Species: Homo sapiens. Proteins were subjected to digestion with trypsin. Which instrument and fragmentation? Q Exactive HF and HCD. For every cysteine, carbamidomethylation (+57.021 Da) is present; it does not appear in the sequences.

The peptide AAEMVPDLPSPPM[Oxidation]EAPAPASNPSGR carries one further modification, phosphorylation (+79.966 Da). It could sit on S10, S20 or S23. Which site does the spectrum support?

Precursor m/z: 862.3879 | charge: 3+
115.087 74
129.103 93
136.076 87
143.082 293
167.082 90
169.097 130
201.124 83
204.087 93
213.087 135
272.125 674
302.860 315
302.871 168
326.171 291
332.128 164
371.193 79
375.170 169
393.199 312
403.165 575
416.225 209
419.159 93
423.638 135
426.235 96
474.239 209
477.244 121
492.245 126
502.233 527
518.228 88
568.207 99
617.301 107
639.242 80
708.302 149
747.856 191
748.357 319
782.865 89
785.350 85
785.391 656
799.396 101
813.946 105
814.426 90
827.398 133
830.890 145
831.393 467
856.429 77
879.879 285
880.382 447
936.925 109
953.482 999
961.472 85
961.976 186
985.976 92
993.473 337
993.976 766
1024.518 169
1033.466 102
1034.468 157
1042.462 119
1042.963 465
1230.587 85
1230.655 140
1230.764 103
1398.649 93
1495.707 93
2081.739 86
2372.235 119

The observation of y8(2+) at 393.199, y8 at 785.391 and y10 at 953.482 is consistent with S10 and inconsistent with S20. y8(2+) at 393.199, y8 at 785.391 and y10 at 953.482 can be explained by S10 but not by S23. So it is S10: AAEMVPDLPS[Phospho]PPM[Oxidation]EAPAPASNPSGR.

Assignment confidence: 0.99
Fragment ions: 416.23 (y4); 617.30 (y6); 785.39 (y8); 393.20 (y8(2+)); 856.43 (y9); 953.48 (y10); 477.24 (y10(2+)); 1024.52 (y11); 747.86 (y15(2+)); 879.88 (y17(2+)); 1042.46 (y20(2+)); 143.08 (b2); 272.13 (b3); 403.17 (b4); 502.23 (b5); 827.40 (b8); 830.89 (y17-H3PO4(2+)); 1033.47 (y20-H2O(2+)); 993.47 (b10-H3PO4); 115.09 (a2); 375.17 (a4); 474.24 (a5); 169.10 (internal AP); 213.09 (internal PD); 326.17 (internal PDL); 332.13 (internal AEM); 748.36 (y15(2+)+i); 880.38 (y17(2+)+i)